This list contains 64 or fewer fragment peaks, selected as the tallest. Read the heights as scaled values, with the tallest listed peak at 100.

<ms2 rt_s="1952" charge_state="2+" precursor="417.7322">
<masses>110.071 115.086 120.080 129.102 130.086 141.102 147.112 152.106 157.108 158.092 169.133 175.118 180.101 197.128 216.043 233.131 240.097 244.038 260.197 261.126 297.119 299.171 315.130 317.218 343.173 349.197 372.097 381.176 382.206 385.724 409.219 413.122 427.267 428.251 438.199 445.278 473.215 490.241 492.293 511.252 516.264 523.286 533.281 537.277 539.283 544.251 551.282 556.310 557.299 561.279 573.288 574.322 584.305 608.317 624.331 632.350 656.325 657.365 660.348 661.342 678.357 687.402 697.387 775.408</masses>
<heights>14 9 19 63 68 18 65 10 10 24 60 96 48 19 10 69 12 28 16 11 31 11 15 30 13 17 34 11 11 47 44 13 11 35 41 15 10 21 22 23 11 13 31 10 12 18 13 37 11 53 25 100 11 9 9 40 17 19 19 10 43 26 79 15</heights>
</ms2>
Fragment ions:
y1 175.118
y4 492.293
y6 678.357
b3 343.173
b4 490.241
b5 561.279
b6 660.348
y1-H2O 157.108
y1-NH3 158.092
b4-NH3 473.215
b5-NH3 544.251
a5 533.281
a6 632.350
precursor-NH3^2 409.219
imm(F) 120.080
Potential peptides:
1. RGEFAVR: firm
Formula: C36H59N13O10
Explained intensity: 26%
Source protein: Transcription-repair-coupling factor (mfd, P9WMQ5)
Organism: Mycobacterium tuberculosis
Order not fixed by the main ion series: G2-E3
Probably co-isolated: M[Oxidation]IEQGLK (2+), giving y1 147.112, y2 260.197, b2 261.126, y3 317.218, y4 445.278, y5 574.322, y6 687.402

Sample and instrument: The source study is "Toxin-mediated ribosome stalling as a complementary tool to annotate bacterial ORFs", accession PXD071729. The biological material was derived from Mycobacterium tuberculosis H37Rv. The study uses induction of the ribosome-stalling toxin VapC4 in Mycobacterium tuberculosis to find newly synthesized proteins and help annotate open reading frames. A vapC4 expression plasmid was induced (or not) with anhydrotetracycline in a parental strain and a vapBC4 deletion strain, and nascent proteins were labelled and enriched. The digest was prepared with trypsin. What were the spectra measured on? Orbitrap Eclipse.